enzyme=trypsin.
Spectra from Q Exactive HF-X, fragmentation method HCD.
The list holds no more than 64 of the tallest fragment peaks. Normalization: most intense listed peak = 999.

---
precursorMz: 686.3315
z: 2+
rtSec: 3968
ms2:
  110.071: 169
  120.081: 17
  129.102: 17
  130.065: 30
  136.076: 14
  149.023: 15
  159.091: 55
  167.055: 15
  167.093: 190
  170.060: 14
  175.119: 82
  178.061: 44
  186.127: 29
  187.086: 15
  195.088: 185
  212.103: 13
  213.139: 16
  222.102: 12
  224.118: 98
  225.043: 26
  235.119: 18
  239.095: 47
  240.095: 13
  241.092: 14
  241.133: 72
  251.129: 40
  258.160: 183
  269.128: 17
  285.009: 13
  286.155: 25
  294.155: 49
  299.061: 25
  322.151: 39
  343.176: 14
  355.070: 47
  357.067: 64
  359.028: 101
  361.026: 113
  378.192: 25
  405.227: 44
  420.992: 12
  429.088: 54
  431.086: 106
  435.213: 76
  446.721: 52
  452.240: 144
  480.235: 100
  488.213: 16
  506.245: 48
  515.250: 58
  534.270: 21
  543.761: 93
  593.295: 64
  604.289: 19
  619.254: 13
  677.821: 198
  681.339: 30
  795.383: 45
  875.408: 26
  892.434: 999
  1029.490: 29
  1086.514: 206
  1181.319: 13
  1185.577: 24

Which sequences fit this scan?
WVGHPNFEMVR
Confidence: 90%

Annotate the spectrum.
y7 892.434, y9 1086.514, precursor-NH3 2+ 677.821, int GH-CO 167.093, int GH 195.088, a2 258.160, immonium H 110.071, a4 452.240, b4 480.235, y9 2+ 543.761, y1 175.119, y10 2+ 593.295, y8 2+ 515.250, immonium W 159.091, y7 2+ 446.721, int VGH 294.155, y8-H2O 2+ 506.245, y6 795.383, y3 405.227, y5 681.339, y8 1029.490, y7-NH3 875.408, b2 286.155, y10 1185.577, y4 534.270, int HP 235.119, immonium F 120.081, int PNFE 488.213, b3 343.176, int PNFEM 619.254, int PN 212.103

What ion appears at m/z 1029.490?
The peak at m/z 1029.490 belongs to y8, i.e. the last 8 residues (HPNFEMVR), charge 1+.